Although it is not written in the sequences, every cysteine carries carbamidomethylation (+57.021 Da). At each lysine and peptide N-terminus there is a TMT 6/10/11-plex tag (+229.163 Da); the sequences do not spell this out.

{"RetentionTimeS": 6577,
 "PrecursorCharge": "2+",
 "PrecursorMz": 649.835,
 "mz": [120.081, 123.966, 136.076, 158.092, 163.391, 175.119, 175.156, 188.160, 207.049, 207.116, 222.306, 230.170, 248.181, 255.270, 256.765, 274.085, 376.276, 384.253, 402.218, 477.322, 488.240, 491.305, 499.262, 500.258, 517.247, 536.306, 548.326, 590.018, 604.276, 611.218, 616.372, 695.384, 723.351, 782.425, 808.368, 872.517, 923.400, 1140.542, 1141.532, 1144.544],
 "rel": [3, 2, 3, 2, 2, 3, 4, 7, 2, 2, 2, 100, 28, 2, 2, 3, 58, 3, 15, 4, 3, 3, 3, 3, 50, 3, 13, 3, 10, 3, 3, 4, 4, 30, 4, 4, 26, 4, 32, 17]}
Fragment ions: 120.081 imm F, 230.170 whole tag, 376.276 y1, 402.218 b2, 491.305 y2, 517.247 b3, 548.326 y3, 604.276 b4, 695.384 y4, 782.425 y5, 808.368 b6, 923.400 b7
Candidates:
- GDDSFGDK (secure, 99%)
Mods: only the fixed ones
Calculated mass: 1297.6556 Da
Explained intensity: 67%
Bonds covered: 6 of 7
Protein match: Eukaryotic translation initiation factor 4B (EIF4B, P23588)
Stretches of unproven order: G1-D2

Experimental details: Sample organism: Homo sapiens. Recorded for this sample: material: lung tissue; clinical group: never-smoker lung adenocarcinoma without EGFR or ALK alteration; extract: tryptic peptides, high-pH reversed-phase fraction, global proteome; fraction: 17. Peptides were generated by digestion with trypsin. The spectra come from Q Exactive, and fragmentation was by HCD.